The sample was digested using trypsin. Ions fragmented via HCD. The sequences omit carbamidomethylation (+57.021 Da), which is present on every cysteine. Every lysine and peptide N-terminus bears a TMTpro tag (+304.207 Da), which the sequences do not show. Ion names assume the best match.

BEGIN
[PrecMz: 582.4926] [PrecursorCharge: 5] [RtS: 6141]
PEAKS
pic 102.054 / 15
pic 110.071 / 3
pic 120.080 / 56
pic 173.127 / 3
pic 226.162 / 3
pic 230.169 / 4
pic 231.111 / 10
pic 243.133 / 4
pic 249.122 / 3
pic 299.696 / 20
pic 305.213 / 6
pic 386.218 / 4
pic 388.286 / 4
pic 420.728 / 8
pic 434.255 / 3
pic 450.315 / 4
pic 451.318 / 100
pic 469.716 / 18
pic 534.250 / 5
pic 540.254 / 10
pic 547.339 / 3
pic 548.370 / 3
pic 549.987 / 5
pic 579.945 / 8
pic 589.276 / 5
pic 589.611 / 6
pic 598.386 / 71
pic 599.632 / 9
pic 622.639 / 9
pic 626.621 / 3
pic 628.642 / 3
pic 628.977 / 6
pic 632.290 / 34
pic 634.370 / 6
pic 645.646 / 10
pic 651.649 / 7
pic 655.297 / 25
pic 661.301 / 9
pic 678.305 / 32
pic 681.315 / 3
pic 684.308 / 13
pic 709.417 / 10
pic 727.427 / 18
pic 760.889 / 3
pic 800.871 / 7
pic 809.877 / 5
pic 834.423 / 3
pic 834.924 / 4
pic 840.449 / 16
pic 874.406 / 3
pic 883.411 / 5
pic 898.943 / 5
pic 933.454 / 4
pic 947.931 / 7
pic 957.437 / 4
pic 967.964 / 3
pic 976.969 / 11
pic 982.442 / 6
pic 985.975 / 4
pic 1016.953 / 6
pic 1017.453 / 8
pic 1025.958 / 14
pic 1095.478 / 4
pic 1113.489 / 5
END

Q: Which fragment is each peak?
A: 451.32: y1 +K; 226.16: y1^2; 598.39: y2 +F; 299.70: y2^2; 727.43: y3 +E; 434.26: b1 +E; 547.34: b2 +L; 634.37: b3 +S; 386.22: b4^2 +H; 469.72: b5^2 +S[Phospho]; 809.88: b11^2; 540.25: b11^3; 883.41: b12^2 +F; 589.28: b12^3; 947.93: b13^2 +E; 632.29: b13^3; 661.30: b14^3 +S; 709.42: y3-H2O; 840.45: b5-H3PO4; 420.73: b5-H3PO4^2; 760.89: b11-H3PO4^2; 800.87: b11-H2O^2; 834.42: b12-H3PO4^2; 874.41: b12-H2O^2; 898.94: b13-H3PO4^2; 982.44: b14-H2O^2; 985.98: b15-H3PO4^2; 1025.96: b15-H2O^2; 243.13: int(LE); 102.05: imm E; 110.07: imm H; 120.08: imm F; 305.21: intact tag; 589.61: b12^3 M+1; 834.92: b12-H3PO4^2 M+1

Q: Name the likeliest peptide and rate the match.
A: ELSHS[Phospho]PPRENSFESSLEFK
Certainty: 0.98
Next best: none in contention

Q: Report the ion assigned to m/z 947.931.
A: That's b13^2 at m/z 947.931, in other words the first 13 residues (ELSHSPPRENSFE), charge 2+.

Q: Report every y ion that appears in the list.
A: y1, y2 and y3.

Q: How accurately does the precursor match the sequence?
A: The theoretical m/z is 582.4933, which gives an error of -1.2 ppm.